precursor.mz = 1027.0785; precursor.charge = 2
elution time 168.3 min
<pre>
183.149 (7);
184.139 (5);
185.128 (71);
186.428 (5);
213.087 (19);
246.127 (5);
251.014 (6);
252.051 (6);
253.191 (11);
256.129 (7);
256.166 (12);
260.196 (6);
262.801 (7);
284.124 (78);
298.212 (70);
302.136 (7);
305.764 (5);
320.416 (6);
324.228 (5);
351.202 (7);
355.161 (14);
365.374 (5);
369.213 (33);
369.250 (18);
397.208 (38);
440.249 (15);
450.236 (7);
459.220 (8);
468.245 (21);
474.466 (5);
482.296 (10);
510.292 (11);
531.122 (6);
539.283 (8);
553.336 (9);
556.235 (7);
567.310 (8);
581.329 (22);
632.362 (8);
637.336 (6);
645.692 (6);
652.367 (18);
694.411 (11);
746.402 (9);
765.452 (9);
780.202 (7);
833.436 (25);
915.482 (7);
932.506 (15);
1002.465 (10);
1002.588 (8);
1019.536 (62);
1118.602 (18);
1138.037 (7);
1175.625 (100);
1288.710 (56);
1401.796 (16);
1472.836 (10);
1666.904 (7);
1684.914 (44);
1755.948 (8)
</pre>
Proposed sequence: ALLAPDAIIGVSVSNATEAIK (prob. 0.99)
PTMs: none
Calculated mass: 2052.1467 Da
Precursor error: -2.1 ppm
Matched intensity: 74%
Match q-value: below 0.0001
Source protein: Thiamine-phosphate synthase (thiE, Q8KD79)
Order not shown by the fragments: A1-L2, P5-D6, A16-A19, I20-K21
Fragment matches: 185.13 -> b2 | 213.09 -> internal PD | 260.20 -> y2 | 284.12 -> internal APD | 298.21 -> b3 | 302.14 -> internal ATE | 355.16 -> internal APDA | 369.25 -> b4 | 397.21 -> internal LAPD | 510.29 -> internal PDAII | 553.34 -> a6 | 567.31 -> internal PDAIIG | 581.33 -> b6 | 632.36 -> y6 | 652.37 -> b7 | 746.40 -> y7 | 765.45 -> b8 | 833.44 -> y8 | 915.48 -> y9-17 | 932.51 -> y9 | 1019.54 -> y10 | 1118.60 -> y11 | 1175.63 -> y12 | 1288.71 -> y13 | 1401.80 -> y14 | 1472.84 -> y15 | 1666.90 -> y17-18 | 1684.91 -> y17 | 1755.95 -> y18

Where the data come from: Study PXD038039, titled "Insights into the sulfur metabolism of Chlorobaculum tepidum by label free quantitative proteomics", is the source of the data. The sample derives from Chlorobaculum tepidum TLS. The digesting enzyme was trypsin. Fragmentation: HCD.